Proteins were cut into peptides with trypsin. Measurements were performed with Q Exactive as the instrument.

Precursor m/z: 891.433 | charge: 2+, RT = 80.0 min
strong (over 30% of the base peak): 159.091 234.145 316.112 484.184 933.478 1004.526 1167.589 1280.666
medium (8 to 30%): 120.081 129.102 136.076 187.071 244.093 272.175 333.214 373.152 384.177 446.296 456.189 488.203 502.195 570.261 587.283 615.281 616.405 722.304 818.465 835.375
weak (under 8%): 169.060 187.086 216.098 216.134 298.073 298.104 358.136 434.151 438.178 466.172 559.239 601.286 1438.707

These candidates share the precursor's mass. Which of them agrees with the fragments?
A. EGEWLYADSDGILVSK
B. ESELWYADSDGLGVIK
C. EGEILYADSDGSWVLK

Choice A, EGEWLYADSDGILVSK. Matched b and y fragment ions: 13 for A, 0 for B and 2 for C.

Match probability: 0.99
Annotated peaks: {"y2": 234.145, "y3": 333.214, "y4": 446.296, "y6": 616.405, "y8": 818.465, "y9": 933.478, "y10": 1004.526, "y11": 1167.589, "y12": 1280.666, "b2": 187.071, "b3": 316.112, "b4": 502.195, "b5": 615.281, "y1-H2O": 129.102, "y2-H2O": 216.134, "b2-H2O": 169.060, "b3-H2O": 298.104, "b4-H2O": 484.184, "a5": 587.283, "int. GEW": 373.152, "Imm-Y": 136.076, "Imm-W": 159.091}